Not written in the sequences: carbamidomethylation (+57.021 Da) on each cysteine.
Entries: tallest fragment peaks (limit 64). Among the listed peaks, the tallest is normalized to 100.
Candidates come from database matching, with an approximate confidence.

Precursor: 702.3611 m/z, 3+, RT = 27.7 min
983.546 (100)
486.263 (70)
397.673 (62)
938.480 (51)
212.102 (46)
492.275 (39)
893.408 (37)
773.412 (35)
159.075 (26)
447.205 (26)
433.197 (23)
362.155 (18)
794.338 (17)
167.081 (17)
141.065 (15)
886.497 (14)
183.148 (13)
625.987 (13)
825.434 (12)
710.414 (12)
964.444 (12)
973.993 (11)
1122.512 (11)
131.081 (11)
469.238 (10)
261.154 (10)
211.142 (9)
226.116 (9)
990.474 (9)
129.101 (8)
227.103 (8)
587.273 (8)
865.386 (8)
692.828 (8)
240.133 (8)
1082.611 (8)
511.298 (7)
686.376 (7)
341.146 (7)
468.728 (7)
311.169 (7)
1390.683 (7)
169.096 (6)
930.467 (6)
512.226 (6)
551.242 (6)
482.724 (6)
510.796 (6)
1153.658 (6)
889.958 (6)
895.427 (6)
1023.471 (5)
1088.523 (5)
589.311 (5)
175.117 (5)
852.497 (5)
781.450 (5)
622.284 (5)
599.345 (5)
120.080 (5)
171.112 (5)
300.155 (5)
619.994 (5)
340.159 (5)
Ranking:
#1 ASAPENTGSHAVPLSSLPQNK, almost certain, 99%
Molecular formula: C89H145N27O32
Error: +3.1 ppm
Bond coverage: 13 of 20
Organism: Caenorhabditis elegans
Precursor neutral mass: 2104.061 Da
Fragment matches:
129.10,y1-H2O+
131.08,y2++
141.07,b2-H2O+
159.08,b2+
169.10,int(AP)
171.11,int(AV)
183.15,int(PL-CO)
211.14,int(PL)
212.10,b3-H2O+
226.12,int(PQ)
227.10,int(PE)
261.15,y2+
340.16,int(PQN)
341.15,int(PEN)
469.24,y4-NH3+
486.26,y4+
492.28,y9++
512.23,b11++
599.35,y5+
625.99,y18+++
686.38,y6+
773.41,y7+
825.43,y16++
886.50,y8+
889.96,y17++
938.48,y18++
973.99,y19++
983.55,y9+
1082.61,y10+
1122.51,b12+
1153.66,y11+

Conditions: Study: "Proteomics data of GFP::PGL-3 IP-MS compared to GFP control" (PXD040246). The sample was prepared from Caenorhabditis elegans. Conditions of this sample: material: embryos; treatment: heat stress (26 °C); extract: GFP-Trap immunoprecipitation. Protease: trypsin. Measured on Orbitrap Exploris 480 (HCD).